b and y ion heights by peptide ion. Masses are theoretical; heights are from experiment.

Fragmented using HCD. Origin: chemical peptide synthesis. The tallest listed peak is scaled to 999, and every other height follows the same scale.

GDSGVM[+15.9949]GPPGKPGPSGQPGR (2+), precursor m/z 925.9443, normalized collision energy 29
329.193 ... 181 (y3)
416.178 ... 55 (b5)
563.213 ... 42 (b6)
616.331 ... 241 (y13++)
620.234 ... 36 (b7)
644.841 ... 154 (y14++)
698.358 ... 56 (y7)
717.287 ... 42 (b8)
718.359 ... 161 (y15++)
755.379 ... 35 (y8)
767.893 ... 45 (y16++)
796.404 ... 35 (y17++)
839.920 ... 428 (y18++)
852.432 ... 999 (y9)
871.361 ... 38 (b10)
999.456 ... 128 (b11)
1037.549 ... 46 (y11)
1134.601 ... 101 (y12)
1231.654 ... 138 (y13)
1288.676 ... 178 (y14)
1435.711 ... 49 (y15)
1522.695 ... 51 (b17)

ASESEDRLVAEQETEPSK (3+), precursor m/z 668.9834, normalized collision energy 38
147.113 ... 186 (y1)
159.076 ... 146 (b2)
234.145 ... 238 (y2)
288.119 ... 15 (b3)
331.198 ... 999 (y3)
375.151 ... 12 (b4)
388.164 ... 14 (b7++)
460.240 ... 73 (y4)
561.288 ... 128 (y5)
690.330 ... 76 (y6)
693.865 ... 16 (y12++)
751.378 ... 24 (y13++)
775.322 ... 94 (b7)
815.900 ... 18 (y14++)
818.389 ... 51 (y7)
859.416 ... 71 (y15++)
888.406 ... 80 (b8)
923.937 ... 21 (y16++)
947.432 ... 33 (y8)
967.453 ... 21 (y17++)
987.474 ... 70 (b9)
1018.469 ... 54 (y9)
1058.511 ... 36 (b10)
1187.554 ... 24 (b11)

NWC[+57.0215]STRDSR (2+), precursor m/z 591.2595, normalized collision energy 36
175.119 ... 80 (y1)
262.151 ... 999 (y2)
301.130 ... 54 (b2)
361.183 ... 10 (y6++)
377.178 ... 31 (y3)
441.198 ... 19 (y7++)
461.160 ... 34 (b3)
533.279 ... 3 (y4)
534.238 ... 32 (y8++)
721.359 ... 18 (y6)
805.341 ... 35 (b6)
881.389 ... 23 (y7)
920.368 ... 514 (b7)
1007.400 ... 18 (b8)

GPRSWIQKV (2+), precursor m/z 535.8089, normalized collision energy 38
118.086 ... 92 (y1)
246.181 ... 390 (y2)
292.651 ... 117 (b5++)
311.183 ... 138 (b3)
398.215 ... 102 (b4)
584.294 ... 679 (b5)
697.378 ... 999 (b6)
825.437 ... 861 (b7)

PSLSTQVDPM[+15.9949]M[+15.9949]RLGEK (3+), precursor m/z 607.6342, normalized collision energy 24
147.113 ... 39 (y1)
185.092 ... 202 (b2)
276.155 ... 5 (y2)
298.176 ... 62 (b3)
333.177 ... 8 (y3)
385.208 ... 58 (b4)
446.261 ... 4 (y4)
486.256 ... 18 (b5)
497.246 ... 999 (y8++)
554.760 ... 50 (y9++)
604.294 ... 96 (y10++)
614.314 ... 70 (b6)
668.323 ... 76 (y11++)
688.321 ... 6 (b12++)
713.383 ... 31 (b7)
718.847 ... 168 (y12++)
744.863 ... 16 (b13++)
749.397 ... 6 (y6)
762.363 ... 434 (y13++)
773.374 ... 4 (b14++)
818.905 ... 409 (y14++)
828.410 ... 310 (b8)
837.895 ... 33 (b15++)
862.421 ... 451 (y15++)
993.486 ... 87 (y8)
1108.513 ... 22 (y9)
1207.581 ... 8 (y10)

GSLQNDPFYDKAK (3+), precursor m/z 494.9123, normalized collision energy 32
145.061 ... 146 (b2)
147.113 ... 117 (y1)
218.150 ... 142 (y2)
258.145 ... 41 (b3)
312.671 ... 65 (y5++)
346.245 ... 224 (y3)
386.203 ... 46 (b4)
386.205 ... 46 (y6++)
434.732 ... 999 (y7++)
461.272 ... 242 (y4)
492.245 ... 88 (y8++)
500.246 ... 10 (b5)
549.267 ... 128 (y9++)
613.296 ... 98 (y10++)
615.273 ... 35 (b6)
624.335 ... 656 (y5)
669.838 ... 80 (y11++)
712.326 ... 14 (b7)
771.404 ... 300 (y6)
859.394 ... 11 (b8)
868.456 ... 714 (y7)
983.483 ... 99 (y8)
1097.526 ... 135 (y9)

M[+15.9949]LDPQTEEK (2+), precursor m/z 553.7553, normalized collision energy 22
147.113 ... 62 (y1)
261.127 ... 647 (b2)
276.155 ... 97 (y2)
366.182 ... 67 (y6++)
376.154 ... 594 (b3)
405.198 ... 58 (y3)
423.696 ... 28 (y7++)
473.206 ... 7 (b4)
506.246 ... 110 (y4)
601.265 ... 36 (b5)
634.304 ... 20 (y5)
702.313 ... 25 (b6)
731.357 ... 999 (y6)
831.355 ... 54 (b7)
846.384 ... 757 (y7)
959.468 ... 71 (y8)
960.398 ... 48 (b8)

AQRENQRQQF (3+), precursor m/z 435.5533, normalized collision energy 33
166.086 ... 751 (y1)
200.103 ... 196 (b2)
300.148 ... 77 (b5++)
356.204 ... 133 (b3)
442.228 ... 920 (b7++)
485.247 ... 258 (b4)
506.258 ... 999 (b8++)
553.279 ... 404 (y8++)
570.287 ... 920 (b9++)
578.305 ... 191 (y4)
599.290 ... 218 (b5)
617.308 ... 395 (y9++)
706.363 ... 102 (y5)
727.348 ... 97 (b6)
820.406 ... 79 (y6)

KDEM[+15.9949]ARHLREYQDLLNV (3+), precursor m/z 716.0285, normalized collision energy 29
118.086 ... 254 (y1)
232.129 ... 551 (y2)
244.129 ... 46 (b2)
345.213 ... 45 (y3)
374.176 ... 50 (b6++)
499.248 ... 47 (b8++)
641.820 ... 51 (b10++)
723.351 ... 68 (b11++)
787.381 ... 83 (b12++)
844.894 ... 999 (b13++)
887.457 ... 88 (y14++)
901.436 ... 818 (b14++)
957.978 ... 837 (b15++)
1009.492 ... 69 (y16++)
1015.000 ... 277 (b16++)

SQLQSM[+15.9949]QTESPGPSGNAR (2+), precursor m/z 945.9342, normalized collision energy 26
175.119 ... 39 (y1)
216.098 ... 245 (b2)
246.156 ... 53 (y2)
329.182 ... 160 (b3)
360.199 ... 22 (y3)
417.220 ... 54 (y4)
457.241 ... 47 (b4)
544.273 ... 49 (b5)
601.305 ... 124 (y6)
658.327 ... 70 (y7)
691.308 ... 47 (b6)
717.818 ... 78 (y14++)
755.379 ... 999 (y8)
781.847 ... 79 (y15++)
819.367 ... 47 (b7)
838.389 ... 173 (y16++)
842.411 ... 503 (y9)
902.418 ... 40 (y17++)
920.414 ... 25 (b8)
971.454 ... 213 (y10)
1049.457 ... 45 (b9)
1072.502 ... 245 (y11)
1136.489 ... 120 (b10)
1200.560 ... 202 (y12)
1347.596 ... 117 (y13)
1387.616 ... 25 (b13)
1434.628 ... 328 (y14)
1562.686 ... 60 (y15)
1675.770 ... 36 (y16)